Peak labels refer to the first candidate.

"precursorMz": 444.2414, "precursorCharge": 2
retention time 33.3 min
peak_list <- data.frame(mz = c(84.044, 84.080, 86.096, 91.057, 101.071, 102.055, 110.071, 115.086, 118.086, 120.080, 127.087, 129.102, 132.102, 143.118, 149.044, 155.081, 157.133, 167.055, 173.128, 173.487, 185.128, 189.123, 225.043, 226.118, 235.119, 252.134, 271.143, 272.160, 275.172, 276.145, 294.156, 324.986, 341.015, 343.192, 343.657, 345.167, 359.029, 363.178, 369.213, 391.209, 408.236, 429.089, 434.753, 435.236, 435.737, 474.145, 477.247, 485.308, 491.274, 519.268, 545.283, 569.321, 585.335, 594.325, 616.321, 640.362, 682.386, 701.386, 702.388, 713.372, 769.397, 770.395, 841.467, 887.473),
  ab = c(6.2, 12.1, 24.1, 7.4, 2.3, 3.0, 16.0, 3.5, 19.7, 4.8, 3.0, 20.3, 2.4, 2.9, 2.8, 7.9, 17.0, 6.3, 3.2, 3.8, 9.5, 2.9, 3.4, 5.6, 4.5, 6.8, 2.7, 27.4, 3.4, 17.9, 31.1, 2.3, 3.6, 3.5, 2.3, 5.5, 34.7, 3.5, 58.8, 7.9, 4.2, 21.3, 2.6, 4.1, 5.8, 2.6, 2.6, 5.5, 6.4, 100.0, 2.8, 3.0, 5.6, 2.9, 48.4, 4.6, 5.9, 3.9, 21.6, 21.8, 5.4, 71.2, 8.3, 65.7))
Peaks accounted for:
mz,ion
118.09,y1 +V
272.16,y3 +PG
369.21,y4 +P
594.33,y6 +PQ
294.16,b3 +GVH
391.21,b4 +P
519.27,b5 +Q
616.32,b6 +P
713.37,b7 +P
770.40,b8 +G
276.15,b3-H2O
129.10,a2
491.27,a5
435.24,precursor-H2O 2+
887.47,precursor
127.09,int(PG-CO)
155.08,int(PG)
226.12,int(PQ)
235.12,int(HP)
252.13,int(PPG)
363.18,int(HPQ)
477.25,int(PQPPG)
84.04,immonium Q-NH3
101.07,immonium Q
110.07,immonium H
ID: GVHPQPPGV
Confidence in the match: near certain, 99%
Could also be: -
Mods: none; Molecular formula: C40H62N12O11; Error: +2.4 ppm; Backbone bonds with an ion: 6 of 8; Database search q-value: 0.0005; Source protein: Splicing factor 3A subunit 2 (SF3A2, Q15428); Taxon: Homo sapiens; Residues the ladder does not order: G1-H3

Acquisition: Material from Homo sapiens was analysed. Experimental condition: run type: fraction series; strain: SK-N-MC expressing HLA-A*02:01; material: cells; health: Ewing sarcoma; treatment: untreated; extract: HLA class I peptides (bb7.2 immunoprecipitation); fraction: 2. No protease digestion was performed before the peptides were measured. The instrument was Orbitrap Fusion.